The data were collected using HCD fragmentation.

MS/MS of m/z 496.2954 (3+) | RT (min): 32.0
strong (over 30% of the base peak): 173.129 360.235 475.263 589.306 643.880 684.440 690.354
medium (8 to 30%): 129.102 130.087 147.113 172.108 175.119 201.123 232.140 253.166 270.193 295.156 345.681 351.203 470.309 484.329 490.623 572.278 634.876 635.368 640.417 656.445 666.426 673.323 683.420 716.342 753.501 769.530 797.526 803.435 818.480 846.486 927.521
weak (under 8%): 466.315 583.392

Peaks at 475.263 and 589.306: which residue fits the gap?
Difference 114.043, in line with asparagine (N) (residue mass 114.043).

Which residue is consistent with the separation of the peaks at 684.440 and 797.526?
The match is leucine or isoleucine (L/I): gap 113.086, residue mass 113.084.

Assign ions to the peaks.
175.119 y1+, 232.140 y2+, 360.235 y3+, 475.263 y4+, 589.306 y5+, 295.156 y5++, 690.354 y6+, 345.681 y6++, 803.435 y7+, 470.309 b4+, 583.392 b5+, 684.440 b6+, 797.526 b7+, 172.108 y3-NH3++, 572.278 y5-NH3+, 673.323 y6-NH3+, 666.426 b6-H2O+, 656.445 a6+, 769.530 a7+, 490.623 parent-NH3+++

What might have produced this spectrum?
KVNKITITNDKGR (confidence 99%)

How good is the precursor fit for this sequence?
The calculated m/z comes out at 496.2949, for an error of +1.1 ppm.

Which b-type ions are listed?
b4, b5, b6 and b7.

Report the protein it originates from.
Heat shock 70 kDa protein 1-like (HSPA1L, P34931), residues 499 to 511.

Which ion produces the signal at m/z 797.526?
The signal at m/z 797.526 is annotated b7+: the first 7 residues (KVNKITI), charge 1+.